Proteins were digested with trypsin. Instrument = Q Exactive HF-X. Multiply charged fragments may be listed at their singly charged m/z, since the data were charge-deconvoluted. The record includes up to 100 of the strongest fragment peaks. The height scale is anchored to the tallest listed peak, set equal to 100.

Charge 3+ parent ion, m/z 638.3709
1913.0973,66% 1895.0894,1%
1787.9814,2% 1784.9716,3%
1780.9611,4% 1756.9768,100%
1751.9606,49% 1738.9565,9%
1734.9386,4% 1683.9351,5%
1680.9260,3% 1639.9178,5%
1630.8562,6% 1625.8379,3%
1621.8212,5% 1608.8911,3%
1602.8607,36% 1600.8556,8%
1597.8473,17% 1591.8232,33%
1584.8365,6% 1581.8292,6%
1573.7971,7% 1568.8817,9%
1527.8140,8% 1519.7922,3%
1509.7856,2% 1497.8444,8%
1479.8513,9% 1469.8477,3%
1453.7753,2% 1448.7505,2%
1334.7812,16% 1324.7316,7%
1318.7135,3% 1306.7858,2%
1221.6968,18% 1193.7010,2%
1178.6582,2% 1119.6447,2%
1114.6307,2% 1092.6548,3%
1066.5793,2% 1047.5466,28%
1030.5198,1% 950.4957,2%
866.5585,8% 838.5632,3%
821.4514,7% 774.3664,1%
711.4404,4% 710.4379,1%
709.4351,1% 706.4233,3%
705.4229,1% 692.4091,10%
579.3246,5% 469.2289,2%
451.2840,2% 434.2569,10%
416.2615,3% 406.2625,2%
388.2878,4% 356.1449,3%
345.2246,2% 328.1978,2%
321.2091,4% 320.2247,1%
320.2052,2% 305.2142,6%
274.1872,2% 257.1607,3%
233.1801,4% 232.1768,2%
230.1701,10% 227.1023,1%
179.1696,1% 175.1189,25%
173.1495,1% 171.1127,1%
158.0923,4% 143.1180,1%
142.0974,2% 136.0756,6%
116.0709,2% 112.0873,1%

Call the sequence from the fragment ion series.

The precursor's neutral mass is 1912.091 Da, given m/z 638.3709 and charge 3+.

Start at 19.018 (water plus a proton) and follow the y series from the C-terminus:
y1 175.1189: +156.1011 = R
y2 274.1872: +99.0683 = V
y3 345.2246: +71.0374 = A
y4 416.2615: +71.0369 = A
y5 579.3246: +163.0631 = Y
y6 692.4091: +113.0845 = L/I
y7 821.4514: +129.0423 = E
y8 950.4957: +129.0443 = E
y9 1047.5466: +97.0509 = P
y10 1479.8513: +432.3047 = K(+304.21)
Final y -> MH+: 433.25 = E with the terminal +304.21

b series (read from the N-terminus; start 1.007, a proton):
b1 434.2569: +433.2496 = E with the terminal +304.21
b2 866.5585: +432.3016 = K(+304.21)
b4 1092.6548: +226.0963 = possibly E + P (order not shown)
b5 1221.6968: +129.0420 = E
b6 1334.7812: +113.0844 = L/I
b7 1497.8444: +163.0632 = Y
b8 1568.8817: +71.0373 = A
b9 1639.9178: +71.0361 = A
MH+ minus water minus the last b ion: 255.17 = possibly R + V (order not shown)

Result: [TMTpro]-EK[TMTpro]PEEIYAAVR, 1912.092 Da (calculated). The ladders do not distinguish L from I.

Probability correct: 0.99
Fragment matches: {"immonium R-NH3": 112.09, "immonium Y": 136.08, "y1-NH3": 158.09, "y1": 175.12, "y2-NH3": 257.16, "y2": 274.19, "tag ion": 305.21, "y3-NH3": 328.20, "y3": 345.22, "internal PEE": 356.14, "a1": 406.26, "y4": 416.26, "b1": 434.26, "internal PEEI": 469.23, "y5": 579.32, "y6": 692.41, "y7": 821.45, "a2": 838.56, "b2": 866.56, "y8": 950.50, "y9-NH3": 1030.52, "y9": 1047.55, "b4": 1092.65, "a5": 1193.70, "b5": 1221.70, "a6": 1306.79, "b6": 1334.78, "a7": 1469.85, "y10": 1479.85, "b7": 1497.84, "b8": 1568.88, "b9": 1639.92, "prec": 1913.10}